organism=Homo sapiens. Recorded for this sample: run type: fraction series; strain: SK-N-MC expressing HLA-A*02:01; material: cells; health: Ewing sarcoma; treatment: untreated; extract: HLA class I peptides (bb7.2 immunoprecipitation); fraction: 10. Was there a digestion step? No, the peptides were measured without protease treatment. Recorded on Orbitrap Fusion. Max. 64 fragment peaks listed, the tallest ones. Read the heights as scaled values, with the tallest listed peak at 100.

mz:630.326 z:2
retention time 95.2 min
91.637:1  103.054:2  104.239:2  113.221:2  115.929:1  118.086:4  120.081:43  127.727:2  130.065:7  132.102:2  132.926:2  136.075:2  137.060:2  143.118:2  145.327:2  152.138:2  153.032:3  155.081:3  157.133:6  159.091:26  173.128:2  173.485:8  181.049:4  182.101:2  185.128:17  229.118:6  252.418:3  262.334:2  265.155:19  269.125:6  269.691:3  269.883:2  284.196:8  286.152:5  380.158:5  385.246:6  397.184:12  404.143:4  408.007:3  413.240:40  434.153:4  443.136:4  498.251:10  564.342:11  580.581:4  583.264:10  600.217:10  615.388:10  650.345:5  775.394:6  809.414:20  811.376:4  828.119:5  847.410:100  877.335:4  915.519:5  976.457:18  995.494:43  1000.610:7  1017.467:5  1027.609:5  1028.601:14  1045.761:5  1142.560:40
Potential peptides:
#1 IAVEPGNQWFV (confident)
Mods: none
Share of listed intensity explained: 69%
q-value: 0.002
Source protein: Pleiotropic regulator 1 (PLRG1, O43660)
Position in protein: 210-220
Ion assignments:
* 118.086 = y1
* 120.081 = imm. F
* 155.081 = internal PG
* 157.133 = a2
* 159.091 = imm. W
* 185.128 = b2
* 229.118 = internal VE
* 265.155 = y2
* 269.125 = internal PGN
* 284.196 = b3
* 385.246 = a4
* 397.184 = internal PGNQ
* 413.240 = b4
* 583.264 = internal PGNQW
* 809.414 = b8
* 847.410 = y7
* 976.457 = y8
* 995.494 = b9
* 1142.560 = b10